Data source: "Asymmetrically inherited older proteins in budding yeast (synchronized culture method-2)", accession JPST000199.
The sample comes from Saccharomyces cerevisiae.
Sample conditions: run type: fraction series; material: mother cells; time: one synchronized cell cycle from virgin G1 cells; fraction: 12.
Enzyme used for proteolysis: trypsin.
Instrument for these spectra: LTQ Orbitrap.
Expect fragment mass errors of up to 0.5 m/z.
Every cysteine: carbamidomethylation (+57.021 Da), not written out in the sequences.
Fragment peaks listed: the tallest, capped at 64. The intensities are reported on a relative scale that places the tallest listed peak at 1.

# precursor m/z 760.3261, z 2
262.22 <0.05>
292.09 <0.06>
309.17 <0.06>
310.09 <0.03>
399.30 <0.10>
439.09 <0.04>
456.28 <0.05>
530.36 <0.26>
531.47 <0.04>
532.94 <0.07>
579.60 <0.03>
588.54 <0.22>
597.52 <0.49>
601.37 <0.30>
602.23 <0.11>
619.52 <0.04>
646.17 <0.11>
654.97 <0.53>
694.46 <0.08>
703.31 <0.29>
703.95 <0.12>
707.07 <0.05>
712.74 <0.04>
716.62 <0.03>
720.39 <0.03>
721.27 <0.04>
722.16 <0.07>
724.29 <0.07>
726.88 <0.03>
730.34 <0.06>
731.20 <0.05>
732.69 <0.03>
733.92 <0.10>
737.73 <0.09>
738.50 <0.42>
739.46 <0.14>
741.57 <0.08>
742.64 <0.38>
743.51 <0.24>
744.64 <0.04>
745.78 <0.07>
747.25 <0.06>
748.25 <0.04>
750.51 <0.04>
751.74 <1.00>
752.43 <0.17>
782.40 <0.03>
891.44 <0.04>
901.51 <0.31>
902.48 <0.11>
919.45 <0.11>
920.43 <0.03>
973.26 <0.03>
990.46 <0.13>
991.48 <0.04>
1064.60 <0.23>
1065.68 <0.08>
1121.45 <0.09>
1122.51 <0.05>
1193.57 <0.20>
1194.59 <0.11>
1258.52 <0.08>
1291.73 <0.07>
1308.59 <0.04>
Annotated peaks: 262.22: y2 +SR, 399.30: y3 +H, 530.36: y4 +M, 601.37: y5 +A, 738.50: y6 +H, 901.51: y7 +Y, 1064.60: y8 +Y, 532.94: y8++, 1193.57: y9 +E, 597.52: y9++, 1308.59: y10 +D, 654.97: y10++, 703.31: y11++ +P, 456.28: b4, 782.40: b6 +YY, 919.45: b7 +H, 990.46: b8 +A, 1121.45: b9 +M, 1258.52: b10 +H, 720.39: y6-H2O, 588.54: y9-H2O++, 694.46: y11-H2O++, 309.17: b3-H2O, 439.09: b4-NH3, 891.44: a7, 751.74: prec-H2O++, 531.47: y4 isotope, 739.46: y6 isotope, 902.48: y7 isotope, 920.43: b7 isotope, 991.48: b8 isotope, 1065.68: y8 isotope, 1122.51: b9 isotope, 1194.59: y9 isotope
Rank 1: NPDEYYHAMHSR (very high)
Precursor mass error: +4.4 ppm; Share of listed intensity explained: 71%; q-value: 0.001; Organism: Saccharomyces cerevisiae; Observed mass: 1518.638 Da; Order not fixed by the main ion series: S11-R12